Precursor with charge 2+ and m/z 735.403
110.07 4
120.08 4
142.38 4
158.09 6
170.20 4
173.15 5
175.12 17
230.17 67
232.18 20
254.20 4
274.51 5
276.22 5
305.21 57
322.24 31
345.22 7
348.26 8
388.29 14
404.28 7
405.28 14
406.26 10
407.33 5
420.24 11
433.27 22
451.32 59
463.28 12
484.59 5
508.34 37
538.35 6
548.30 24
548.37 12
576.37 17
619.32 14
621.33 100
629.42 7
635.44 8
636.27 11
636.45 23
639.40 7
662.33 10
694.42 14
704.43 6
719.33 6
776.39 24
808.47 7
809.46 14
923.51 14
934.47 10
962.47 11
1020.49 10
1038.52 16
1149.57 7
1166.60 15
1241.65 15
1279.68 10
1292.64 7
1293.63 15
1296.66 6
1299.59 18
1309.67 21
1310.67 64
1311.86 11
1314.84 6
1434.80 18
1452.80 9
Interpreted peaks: 305.21 -> whole tag, 405.28 -> a1, 433.27 -> b1, 451.32 -> y1, 508.34 -> y2, 548.30 -> b2, 694.42 -> y3, 776.39 -> b4, 808.47 -> y4, 934.47 -> a5, 962.47 -> b5
Candidate: [TMTpro]-QDNNWGK[TMTpro]
Conf.: 99%
Next best: n/a
Modified residues: a TMTpro tag on the N-terminus and a TMTpro tag on K7; Calculated mass: 1468.7920 Da; Share of listed intensity explained: 27%; Protein: Galectin-3 (Lgals3, P16110); Organism: Mus musculus; Observed mass: 1468.791 Da; Stretches of unproven order: none

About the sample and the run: This sample is of Mus musculus origin. Recorded for this sample: strain: C57BL/6J; genotype: wild type; mixed in run: ages 6, 15, 24 and 30 months. Peptides were produced with trypsin as the protease. Instrument used: Orbitrap Fusion Lumos.